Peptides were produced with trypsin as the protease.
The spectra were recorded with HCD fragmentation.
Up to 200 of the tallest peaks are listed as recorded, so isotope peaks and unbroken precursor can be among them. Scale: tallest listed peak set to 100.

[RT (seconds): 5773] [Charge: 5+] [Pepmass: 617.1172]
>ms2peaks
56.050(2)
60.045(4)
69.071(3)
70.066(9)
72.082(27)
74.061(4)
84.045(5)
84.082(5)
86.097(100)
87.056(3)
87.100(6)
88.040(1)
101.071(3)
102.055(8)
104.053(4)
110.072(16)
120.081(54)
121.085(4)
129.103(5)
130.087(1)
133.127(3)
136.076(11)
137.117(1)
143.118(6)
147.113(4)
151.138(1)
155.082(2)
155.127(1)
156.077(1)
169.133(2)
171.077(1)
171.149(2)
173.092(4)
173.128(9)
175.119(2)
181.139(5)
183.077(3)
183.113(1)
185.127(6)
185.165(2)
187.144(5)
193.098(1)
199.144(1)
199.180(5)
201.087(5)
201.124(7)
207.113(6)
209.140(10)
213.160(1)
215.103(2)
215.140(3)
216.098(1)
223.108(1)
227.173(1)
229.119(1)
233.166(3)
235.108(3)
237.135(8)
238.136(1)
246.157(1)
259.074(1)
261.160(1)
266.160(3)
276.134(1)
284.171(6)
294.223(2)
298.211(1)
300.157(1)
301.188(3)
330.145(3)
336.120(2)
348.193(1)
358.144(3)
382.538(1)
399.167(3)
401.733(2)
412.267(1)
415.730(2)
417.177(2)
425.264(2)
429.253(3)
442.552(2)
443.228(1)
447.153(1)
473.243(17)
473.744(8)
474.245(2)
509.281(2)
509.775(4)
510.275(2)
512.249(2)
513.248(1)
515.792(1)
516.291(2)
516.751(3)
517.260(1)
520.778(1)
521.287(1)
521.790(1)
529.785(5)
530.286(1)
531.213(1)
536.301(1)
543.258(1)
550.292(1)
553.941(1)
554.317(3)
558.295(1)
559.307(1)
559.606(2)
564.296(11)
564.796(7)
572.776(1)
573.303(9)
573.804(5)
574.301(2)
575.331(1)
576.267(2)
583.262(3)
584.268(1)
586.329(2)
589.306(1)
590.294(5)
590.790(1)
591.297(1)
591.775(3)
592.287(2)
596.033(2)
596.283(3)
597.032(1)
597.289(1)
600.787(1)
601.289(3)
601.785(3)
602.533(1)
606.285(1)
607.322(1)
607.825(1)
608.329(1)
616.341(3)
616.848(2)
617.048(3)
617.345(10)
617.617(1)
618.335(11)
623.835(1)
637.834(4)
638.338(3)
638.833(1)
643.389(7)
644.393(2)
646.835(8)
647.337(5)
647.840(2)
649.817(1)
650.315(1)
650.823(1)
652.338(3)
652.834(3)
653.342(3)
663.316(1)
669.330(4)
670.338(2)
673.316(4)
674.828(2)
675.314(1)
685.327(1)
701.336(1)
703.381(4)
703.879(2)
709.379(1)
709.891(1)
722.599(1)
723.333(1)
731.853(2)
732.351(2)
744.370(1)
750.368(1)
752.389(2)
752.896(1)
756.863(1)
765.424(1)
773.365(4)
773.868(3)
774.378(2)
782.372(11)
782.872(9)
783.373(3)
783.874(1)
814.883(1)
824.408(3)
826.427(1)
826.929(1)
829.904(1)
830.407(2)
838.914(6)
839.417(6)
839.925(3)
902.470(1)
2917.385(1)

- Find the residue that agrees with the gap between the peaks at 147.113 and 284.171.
  The gap amounts to 137.058; the matching residue is histidine (H) at residue mass 137.059.

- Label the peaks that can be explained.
  immonium S	60.045
immonium P	70.066
immonium V	72.082
y1^2	74.061
immonium E-H2O	84.045
immonium K-NH3	84.082
immonium L/I	86.097
immonium N	87.056
immonium L/I 13C	87.100
immonium D	88.040
immonium Q	101.071
immonium E	102.055
immonium M	104.053
immonium H	110.072
immonium F	120.081
immonium F 13C	121.085
y1-H2O	129.103
y1-NH3	130.087
immonium Y	136.076
y1	147.113
IS-CO internal	173.128
IS-H2O internal	183.113
IT-CO internal	187.144
IS internal	201.124
SF-CO internal	207.113
IT internal	215.140
TN internal	216.098
VE internal	229.119
FL-CO internal	233.166
SF internal	235.108
FL internal	261.160
y2-H2O	266.160
y2	284.171
GYD internal	336.120
ISF internal	348.193
b10^3	382.538
y3	412.267
b7^2	415.730
b8^2	473.243
b8^2 13C	473.744
b8^2 13C2	474.245
b9-H2O^2	520.778
b9^2	529.785
b9^2 13C	530.286
y13^3	559.606
b10-H2O^2	564.296
b10-H2O^2 13C	564.796
b10^2	573.303
b10^2 13C	573.804
b10^2 13C2	574.301
y4	575.331
y9-H2O^2	592.287
y9^2	601.289
b11-H2O^2	637.834
b11-H2O^2 13C	638.338
b11^2	646.835
b11^2 13C	647.337
b11^2 13C2	647.840
y10^2	674.828
b12^2	703.381
b12^2 13C	703.879
y11-NH3^2	723.333
y11^2	731.853
y11^2 13C	732.351
y12-H2O^2	773.365
y12-H2O^2 13C	773.868
y12^2	782.372
y12^2 13C	782.872
y12^2 13C2	783.373
y12^2 13C3	783.874
y13-H2O^2	829.904
y13-NH3^2	830.407
y13^2	838.914
y13^2 13C	839.417
y13^2 13C2	839.925

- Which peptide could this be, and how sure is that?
  RKPVEGYDISFLITNFHTEQMYKHK
Reliability: near certain

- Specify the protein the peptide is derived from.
  Actin-related protein 2/3 complex subunit 4 (ARPC4, P59998), residues 106 to 130.

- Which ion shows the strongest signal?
  The ion immonium L/I accounts for m/z 86.097: the immonium ion of leucine or isoleucine.

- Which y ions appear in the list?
  y1, y2, y3, y4, y9, y10, y11, y12 and y13.

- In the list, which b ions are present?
  b7, b8, b9, b10, b11 and b12.